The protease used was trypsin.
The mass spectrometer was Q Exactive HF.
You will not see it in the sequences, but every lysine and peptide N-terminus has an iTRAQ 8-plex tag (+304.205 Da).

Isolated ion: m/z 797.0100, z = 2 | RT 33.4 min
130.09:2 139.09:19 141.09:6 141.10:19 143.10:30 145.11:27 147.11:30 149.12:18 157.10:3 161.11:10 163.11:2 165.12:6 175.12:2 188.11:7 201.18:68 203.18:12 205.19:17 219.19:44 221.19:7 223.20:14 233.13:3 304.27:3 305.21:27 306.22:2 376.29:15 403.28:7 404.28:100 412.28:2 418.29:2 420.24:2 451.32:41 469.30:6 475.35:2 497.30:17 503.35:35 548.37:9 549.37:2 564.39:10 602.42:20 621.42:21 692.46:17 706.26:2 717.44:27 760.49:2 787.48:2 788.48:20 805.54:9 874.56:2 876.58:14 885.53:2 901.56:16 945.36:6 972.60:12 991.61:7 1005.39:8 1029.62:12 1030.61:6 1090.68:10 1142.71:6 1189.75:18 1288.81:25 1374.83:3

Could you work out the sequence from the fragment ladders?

The neutral mass calculated from the precursor m/z 797.0100 and charge 2+ is 1592.005 Da.

The y ions, taken from the C-terminus, build up from water plus a proton (19.018):
y1 451.32: +432.30 = K(+304.21)
y2 564.39: +113.07 = L/I
y3 621.42: +57.03 = G
y4 692.46: +71.04 = A
y5 805.54: +113.08 = L/I
y6 876.58: +71.04 = A
y7 991.61: +115.03 = D
y8 1090.68: +99.07 = V
y9 1189.75: +99.07 = V
MH+ exceeds the last y ion by 403.26, corresponding to V with the terminal +304.21

b-ion ladder, read starting at the N-terminus, from a single proton (1.007):
b1 404.28: +403.27 = V with the terminal +304.21
b2 503.35: +99.07 = V
b3 602.42: +99.07 = V
b4 717.44: +115.02 = D
b5 788.48: +71.04 = A
b6 901.56: +113.08 = L/I
b7 972.60: +71.04 = A
b8 1029.62: +57.02 = G
b9 1142.71: +113.09 = L/I
Interval from the last b ion to the full peptide (MH+ less H2O): 432.29 = K(+304.21)

The assignment is VVVDALAGLK, and calculation gives its mass as 1592.012 Da. The masses do not tell L from I, so that choice is not read from the ladders.

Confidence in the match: 0.99
Explained peaks: [(305.21, "intact tag"), (376.29, "a1"), (403.28, "y5^2+"), (404.28, "b1"), (451.32, "y1"), (475.35, "a2"), (503.35, "b2"), (564.39, "y2"), (602.42, "b3"), (621.42, "y3"), (692.46, "y4"), (717.44, "b4"), (760.49, "a5"), (788.48, "b5"), (805.54, "y5"), (876.58, "y6"), (901.56, "b6"), (972.60, "b7"), (991.61, "y7"), (1029.62, "b8"), (1090.68, "y8"), (1142.71, "b9"), (1189.75, "y9")]